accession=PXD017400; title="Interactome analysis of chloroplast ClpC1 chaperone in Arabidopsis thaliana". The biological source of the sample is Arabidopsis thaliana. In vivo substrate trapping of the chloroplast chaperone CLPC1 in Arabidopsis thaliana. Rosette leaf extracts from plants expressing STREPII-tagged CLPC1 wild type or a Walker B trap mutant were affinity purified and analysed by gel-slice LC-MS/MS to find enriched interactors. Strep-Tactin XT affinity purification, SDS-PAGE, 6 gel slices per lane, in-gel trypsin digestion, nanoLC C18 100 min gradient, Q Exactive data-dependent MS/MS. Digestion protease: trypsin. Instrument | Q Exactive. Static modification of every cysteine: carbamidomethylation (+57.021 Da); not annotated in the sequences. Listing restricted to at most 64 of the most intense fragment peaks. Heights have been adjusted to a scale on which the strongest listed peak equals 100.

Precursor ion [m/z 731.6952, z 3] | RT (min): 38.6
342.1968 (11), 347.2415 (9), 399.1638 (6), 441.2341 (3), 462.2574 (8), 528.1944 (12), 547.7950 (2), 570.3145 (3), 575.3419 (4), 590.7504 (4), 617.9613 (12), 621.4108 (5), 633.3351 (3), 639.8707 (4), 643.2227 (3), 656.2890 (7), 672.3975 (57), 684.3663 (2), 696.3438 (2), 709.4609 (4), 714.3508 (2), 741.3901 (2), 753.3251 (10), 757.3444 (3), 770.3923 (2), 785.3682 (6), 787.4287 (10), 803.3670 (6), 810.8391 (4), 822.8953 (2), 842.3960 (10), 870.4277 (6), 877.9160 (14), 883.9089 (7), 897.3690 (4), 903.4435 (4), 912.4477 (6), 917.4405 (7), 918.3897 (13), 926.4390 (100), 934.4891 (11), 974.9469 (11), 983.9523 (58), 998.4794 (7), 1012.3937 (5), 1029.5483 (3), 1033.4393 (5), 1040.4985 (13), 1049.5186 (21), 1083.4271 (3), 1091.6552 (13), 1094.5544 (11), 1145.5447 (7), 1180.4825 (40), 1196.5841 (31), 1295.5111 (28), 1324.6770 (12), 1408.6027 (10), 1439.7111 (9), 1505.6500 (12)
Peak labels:
y4	462.26
y5 +L	575.34
y6 +P	672.40
y7 +D	787.43
y8 +F	934.49
y9 +D	1049.52
y10 +F	1196.58
y11 +K	1324.68
y12 +D	1439.71
y14 2+ +DE	842.40
y15 2+ +A	877.92
y16 2+ +P	926.44
y16 3+	617.96
y17 2+ +D	983.95
y18 2+ +I	1040.50
y7-NH3	770.39
y16-H2O 2+	917.44
y17-H2O 2+	974.95
internal PADED	528.19
internal PADEDK	656.29
ID: IIDPADEDKFDFDPLDVTK
Confidence: near certain, 99%
Mods: none | Mass error: +5.1 ppm | Share of listed intensity explained: 59% | Bonds covered: 14 of 18 | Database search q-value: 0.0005 | Observed mass: 2192.064 Da | Peptide ends: one end was not made by the enzyme | Order not shown by the fragments: D6-E7, D16-K19